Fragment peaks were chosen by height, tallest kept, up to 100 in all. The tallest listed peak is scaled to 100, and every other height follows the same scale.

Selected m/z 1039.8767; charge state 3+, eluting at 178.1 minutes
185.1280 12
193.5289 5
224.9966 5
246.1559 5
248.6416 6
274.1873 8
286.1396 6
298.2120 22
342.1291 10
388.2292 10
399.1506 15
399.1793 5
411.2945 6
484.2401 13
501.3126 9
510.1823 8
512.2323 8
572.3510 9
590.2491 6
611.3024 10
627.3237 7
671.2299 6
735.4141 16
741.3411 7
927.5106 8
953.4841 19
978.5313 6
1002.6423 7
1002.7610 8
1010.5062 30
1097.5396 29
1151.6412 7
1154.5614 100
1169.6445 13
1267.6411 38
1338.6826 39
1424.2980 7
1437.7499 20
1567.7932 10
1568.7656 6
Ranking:
1. ALIISGTGDVIEPEDGIVAIGSGSMYALAAAR [0.99]
Mods: none
Error: +0.6 ppm
Explained peaks:
* 185.1280 = b2
* 246.1559 = y2
* 286.1396 = internal DGI
* 298.2120 = b3
* 342.1291 = internal PED
* 388.2292 = y4
* 399.1506 = internal PEDG
* 411.2945 = b4
* 501.3126 = y5
* 512.2323 = internal PEDGI
* 572.3510 = y6
* 611.3024 = internal PEDGIV
* 735.4141 = y7
* 927.5106 = b10
* 953.4841 = y9
* 1010.5062 = y10
* 1097.5396 = y11
* 1154.5614 = y12
* 1169.6445 = b12
* 1267.6411 = y13
* 1338.6826 = y14
* 1437.7499 = y15
* 1567.7932 = b16

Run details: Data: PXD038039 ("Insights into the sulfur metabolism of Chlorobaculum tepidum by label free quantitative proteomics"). Species: Chlorobaculum tepidum TLS. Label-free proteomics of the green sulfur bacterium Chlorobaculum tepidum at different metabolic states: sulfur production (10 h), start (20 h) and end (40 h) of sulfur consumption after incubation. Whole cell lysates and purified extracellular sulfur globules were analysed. The sample: material: whole cell lysate; time: 20 hours post incubation. Proteins were digested with trypsin. Frag. method: HCD.